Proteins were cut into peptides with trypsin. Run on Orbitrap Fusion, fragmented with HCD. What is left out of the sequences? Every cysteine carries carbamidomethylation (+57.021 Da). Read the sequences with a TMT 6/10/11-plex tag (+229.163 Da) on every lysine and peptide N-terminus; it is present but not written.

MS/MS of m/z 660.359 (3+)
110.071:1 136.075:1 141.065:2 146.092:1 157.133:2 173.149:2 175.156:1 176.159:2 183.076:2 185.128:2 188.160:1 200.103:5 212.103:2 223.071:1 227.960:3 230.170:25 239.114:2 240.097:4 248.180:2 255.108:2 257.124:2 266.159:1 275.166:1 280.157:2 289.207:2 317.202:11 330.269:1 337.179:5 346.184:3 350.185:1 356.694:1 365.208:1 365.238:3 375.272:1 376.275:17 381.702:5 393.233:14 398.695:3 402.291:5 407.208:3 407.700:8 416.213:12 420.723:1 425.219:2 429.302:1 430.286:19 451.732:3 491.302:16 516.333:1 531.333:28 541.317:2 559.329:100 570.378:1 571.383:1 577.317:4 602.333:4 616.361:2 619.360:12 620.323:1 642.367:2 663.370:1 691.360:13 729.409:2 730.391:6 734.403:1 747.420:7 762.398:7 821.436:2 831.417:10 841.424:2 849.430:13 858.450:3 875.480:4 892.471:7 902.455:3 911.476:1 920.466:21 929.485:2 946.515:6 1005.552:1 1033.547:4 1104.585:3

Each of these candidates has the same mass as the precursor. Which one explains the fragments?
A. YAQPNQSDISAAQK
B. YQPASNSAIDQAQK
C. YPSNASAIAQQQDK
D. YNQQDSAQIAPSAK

Answer C: YPSNASAIAQQQDK. The counts of b and y ions that match are 2 for A, 3 for B, 14 for C and 2 for D.

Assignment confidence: firm
Annotation:
- Y immonium, 136.075
- cleaved tag, 230.170
- y4-H2O 2+, 365.208
- a1, 365.238
- y1, 376.275
- b1, 393.233
- y2, 491.302
- b3, 577.317
- y3-NH3, 602.333
- y3, 619.360
- a4, 663.370
- b4, 691.360
- y4-H2O, 729.409
- y4-NH3, 730.391
- a5, 734.403
- y4, 747.420
- b5, 762.398
- a6, 821.436
- b6-H2O, 831.417
- b6, 849.430
- y5-NH3, 858.450
- y5, 875.480
- a7, 892.471
- b7-H2O, 902.455
- b7, 920.466
- y6-NH3, 929.485
- y6, 946.515
- a8, 1005.552
- b8, 1033.547
- b9, 1104.585